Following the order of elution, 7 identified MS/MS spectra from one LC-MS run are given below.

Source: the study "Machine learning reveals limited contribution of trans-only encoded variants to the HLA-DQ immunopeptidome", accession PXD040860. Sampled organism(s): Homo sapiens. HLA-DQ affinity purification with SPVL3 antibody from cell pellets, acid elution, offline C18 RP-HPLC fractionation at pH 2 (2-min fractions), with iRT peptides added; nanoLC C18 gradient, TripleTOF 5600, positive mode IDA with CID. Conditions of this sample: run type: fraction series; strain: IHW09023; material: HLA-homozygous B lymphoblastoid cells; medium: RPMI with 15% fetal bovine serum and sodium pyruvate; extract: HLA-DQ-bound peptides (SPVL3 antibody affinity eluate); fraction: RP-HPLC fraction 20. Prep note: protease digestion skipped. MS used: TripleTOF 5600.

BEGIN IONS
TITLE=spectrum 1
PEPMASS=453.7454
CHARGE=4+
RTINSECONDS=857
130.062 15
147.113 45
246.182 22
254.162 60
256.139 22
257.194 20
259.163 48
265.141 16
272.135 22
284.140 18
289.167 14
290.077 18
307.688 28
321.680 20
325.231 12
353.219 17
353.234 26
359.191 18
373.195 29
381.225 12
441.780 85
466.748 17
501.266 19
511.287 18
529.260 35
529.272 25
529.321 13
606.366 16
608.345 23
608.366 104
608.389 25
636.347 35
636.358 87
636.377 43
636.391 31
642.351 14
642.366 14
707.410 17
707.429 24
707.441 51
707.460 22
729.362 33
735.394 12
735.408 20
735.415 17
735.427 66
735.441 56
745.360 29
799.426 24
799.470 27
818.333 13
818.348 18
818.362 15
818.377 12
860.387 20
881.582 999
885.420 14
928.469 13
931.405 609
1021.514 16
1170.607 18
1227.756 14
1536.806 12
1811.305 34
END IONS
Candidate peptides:
#1 RDKEICADPRVPWVK (good)
Matched intensity: 7%
Observed mass: 1810.952 Da
Stretches of unproven order: R1-D2, K3-E4, A7-V11, P12-W13
Fragment assignments: 147.113 [y1], 246.182 [y2], 529.321 [y4], 1170.607 [y10], 272.135 [b2], 529.272 [b4], 265.141 [b4^2], 642.351 [b5], 321.680 [b5^2], 745.360 [b6], 256.139 [b4-H2O^2]

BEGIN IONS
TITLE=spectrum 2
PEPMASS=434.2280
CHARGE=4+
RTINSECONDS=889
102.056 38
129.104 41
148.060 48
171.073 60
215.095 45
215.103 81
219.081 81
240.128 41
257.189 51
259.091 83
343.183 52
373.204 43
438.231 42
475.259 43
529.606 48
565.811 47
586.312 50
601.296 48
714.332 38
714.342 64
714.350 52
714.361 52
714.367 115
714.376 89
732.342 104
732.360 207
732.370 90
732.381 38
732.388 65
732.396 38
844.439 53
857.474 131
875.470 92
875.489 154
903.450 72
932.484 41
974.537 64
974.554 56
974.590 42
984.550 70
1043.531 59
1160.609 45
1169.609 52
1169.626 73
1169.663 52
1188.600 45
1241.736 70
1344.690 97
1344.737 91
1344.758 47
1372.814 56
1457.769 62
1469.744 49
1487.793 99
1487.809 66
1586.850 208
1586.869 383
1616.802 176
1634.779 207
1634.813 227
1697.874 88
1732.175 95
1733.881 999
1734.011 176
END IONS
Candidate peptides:
#1 VDMAKKETVWRLEE (firm)
Matched intensity: 40%
Observed mass: 1732.883 Da
Stretches of unproven order: M3-E7
Fragment assignments: 148.060 [y1], 732.370 [y5], 932.484 [y7], 1634.813 [y13], 215.103 [b2], 903.450 [b8], 1188.600 [b10], 1344.690 [b11], 1457.769 [b12], 1586.850 [b13], 259.091 [y2-H2O], 714.361 [y5-H2O], 1043.531 [y8-H2O], 586.312 [y9-H2O^2], 1616.802 [y13-H2O], 1160.609 [a10], 1733.881 [prec], 102.056 [imm(E)]

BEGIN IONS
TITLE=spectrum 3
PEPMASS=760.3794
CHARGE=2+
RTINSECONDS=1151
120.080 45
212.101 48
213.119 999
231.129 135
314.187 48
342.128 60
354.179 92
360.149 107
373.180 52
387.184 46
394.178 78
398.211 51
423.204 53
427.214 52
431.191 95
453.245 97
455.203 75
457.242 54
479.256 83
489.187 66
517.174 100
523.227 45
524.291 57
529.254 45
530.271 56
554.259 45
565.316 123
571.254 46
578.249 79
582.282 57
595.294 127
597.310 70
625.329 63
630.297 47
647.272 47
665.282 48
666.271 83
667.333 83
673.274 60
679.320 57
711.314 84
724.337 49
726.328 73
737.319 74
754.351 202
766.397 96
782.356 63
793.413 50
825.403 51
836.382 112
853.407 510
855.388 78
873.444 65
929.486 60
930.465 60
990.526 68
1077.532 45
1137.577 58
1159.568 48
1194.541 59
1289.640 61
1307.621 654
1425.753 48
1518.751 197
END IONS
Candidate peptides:
#1 AAEEPNAAVPDEIPP (good)
Matched intensity: 32%
Observed mass: 1518.744 Da
Stretches of unproven order: A1-A8, P10-E12
Fragment assignments: 667.333 [y6], 766.397 [y7], 754.351 [b8], 853.407 [b9], 1194.541 [b12], 1307.621 [b13], 665.282 [b7-H2O], 666.271 [b7-NH3], 737.319 [b8-NH3], 836.382 [b9-NH3], 354.179 [int PNAA], 453.245 [int PNAAV]

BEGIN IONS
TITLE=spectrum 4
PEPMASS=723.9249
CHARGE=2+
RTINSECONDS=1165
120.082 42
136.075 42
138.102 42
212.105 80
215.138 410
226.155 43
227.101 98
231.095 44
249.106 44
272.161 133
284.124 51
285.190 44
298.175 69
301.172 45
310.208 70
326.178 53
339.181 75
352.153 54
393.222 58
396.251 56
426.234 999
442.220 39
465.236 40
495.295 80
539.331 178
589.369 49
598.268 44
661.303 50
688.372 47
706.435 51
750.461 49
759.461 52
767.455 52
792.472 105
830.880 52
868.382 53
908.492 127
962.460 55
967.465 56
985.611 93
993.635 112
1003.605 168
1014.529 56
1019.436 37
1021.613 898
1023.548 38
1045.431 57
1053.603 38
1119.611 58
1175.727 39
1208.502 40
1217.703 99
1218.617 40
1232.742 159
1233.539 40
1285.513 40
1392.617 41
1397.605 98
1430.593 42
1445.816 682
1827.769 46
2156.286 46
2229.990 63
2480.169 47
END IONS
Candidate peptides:
#1 KTPIVGQPSIPGGPV (good)
Matched intensity: 48%
Observed mass: 1445.835 Da
Stretches of unproven order: K1-T2, P3-V5, G6-S9, P11-G12, P14-V15
Fragment assignments: 215.138 [y2], 272.161 [y3], 426.234 [y5], 539.331 [y6], 908.492 [y10], 1217.703 [y13], 1021.613 [b10], 706.435 [b7-H2O], 1003.605 [b10-H2O], 212.105 [int PGG], 298.175 [int PSI], 495.295 [int PIVGQ]

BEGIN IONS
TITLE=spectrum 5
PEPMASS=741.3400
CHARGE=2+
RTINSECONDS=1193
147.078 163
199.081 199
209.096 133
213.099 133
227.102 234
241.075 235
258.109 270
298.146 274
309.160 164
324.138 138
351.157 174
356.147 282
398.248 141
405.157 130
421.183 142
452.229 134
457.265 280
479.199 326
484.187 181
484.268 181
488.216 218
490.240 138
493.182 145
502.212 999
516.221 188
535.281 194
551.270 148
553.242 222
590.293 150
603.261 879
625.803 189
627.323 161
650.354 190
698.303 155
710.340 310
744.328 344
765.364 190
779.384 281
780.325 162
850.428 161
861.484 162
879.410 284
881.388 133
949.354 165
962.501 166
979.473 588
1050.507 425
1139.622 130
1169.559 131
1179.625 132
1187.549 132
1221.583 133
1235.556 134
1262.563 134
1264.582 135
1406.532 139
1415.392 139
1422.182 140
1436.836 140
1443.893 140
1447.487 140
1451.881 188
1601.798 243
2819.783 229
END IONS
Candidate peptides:
#1 TSSEFEVVTPEEQ (good)
Matched intensity: 20%
Observed mass: 1480.665 Da
Stretches of unproven order: T1-E4, F5-V8, P10-E12
Fragment assignments: 147.078 [y1], 502.212 [y4], 603.261 [y5], 405.157 [b4], 879.410 [b8], 258.109 [b3-H2O]

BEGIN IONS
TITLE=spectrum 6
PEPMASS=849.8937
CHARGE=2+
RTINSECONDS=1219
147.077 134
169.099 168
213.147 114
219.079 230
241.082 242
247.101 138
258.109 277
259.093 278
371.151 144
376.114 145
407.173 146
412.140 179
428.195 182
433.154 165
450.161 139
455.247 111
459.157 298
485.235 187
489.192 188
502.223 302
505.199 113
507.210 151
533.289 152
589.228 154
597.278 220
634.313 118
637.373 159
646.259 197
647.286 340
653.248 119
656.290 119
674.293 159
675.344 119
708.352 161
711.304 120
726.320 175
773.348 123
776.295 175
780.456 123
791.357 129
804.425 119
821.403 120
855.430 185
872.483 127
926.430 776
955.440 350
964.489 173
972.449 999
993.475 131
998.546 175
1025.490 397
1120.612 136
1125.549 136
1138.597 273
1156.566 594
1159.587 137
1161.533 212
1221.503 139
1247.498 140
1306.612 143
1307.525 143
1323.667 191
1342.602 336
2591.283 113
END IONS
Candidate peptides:
#1 DMEGQLVSIHSPEEQ (good)
Matched intensity: 30%
Observed mass: 1697.773 Da
Stretches of unproven order: D1-E3, G4-Q5, S8-I9, H10-S11, P12-E14
Fragment assignments: 147.077 [y1], 502.223 [y4], 726.320 [y6], 926.430 [y8], 1025.490 [y9], 1138.597 [y10], 1323.667 [y12], 376.114 [b3], 674.293 [b6], 773.348 [b7], 258.109 [y2-H2O], 259.093 [y2-NH3], 1306.612 [y12-NH3], 955.440 [b9-H2O], 219.079 [a2]

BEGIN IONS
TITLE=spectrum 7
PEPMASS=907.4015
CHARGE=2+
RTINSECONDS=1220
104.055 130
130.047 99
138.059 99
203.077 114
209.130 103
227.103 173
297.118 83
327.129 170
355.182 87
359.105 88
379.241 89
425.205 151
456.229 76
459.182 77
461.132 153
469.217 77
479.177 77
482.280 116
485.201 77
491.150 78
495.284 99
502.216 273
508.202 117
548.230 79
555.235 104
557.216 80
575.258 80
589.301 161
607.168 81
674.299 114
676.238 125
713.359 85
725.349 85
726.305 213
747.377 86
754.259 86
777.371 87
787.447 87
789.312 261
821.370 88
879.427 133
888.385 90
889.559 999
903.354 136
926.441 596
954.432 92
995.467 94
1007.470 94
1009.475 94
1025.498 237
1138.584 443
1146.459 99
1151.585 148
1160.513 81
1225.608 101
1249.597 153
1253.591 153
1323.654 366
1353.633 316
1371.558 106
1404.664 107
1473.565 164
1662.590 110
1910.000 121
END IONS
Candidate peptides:
#1 DDMEGQLVSIHSPEEQ (good)
Matched intensity: 33%
Observed mass: 1812.788 Da
Stretches of unproven order: D1-E4, G5-Q6, S9-I10, H11-S12, P13-Q16
Fragment assignments: 502.216 [y4], 726.305 [y6], 926.441 [y8], 1025.498 [y9], 1138.584 [y10], 1323.654 [y12], 491.150 [b4], 676.238 [b6], 789.312 [b7], 888.385 [b8], 821.370 [y7-H2O], 1007.470 [y9-H2O], 1249.597 [y11-NH3], 104.055 [imm(M)]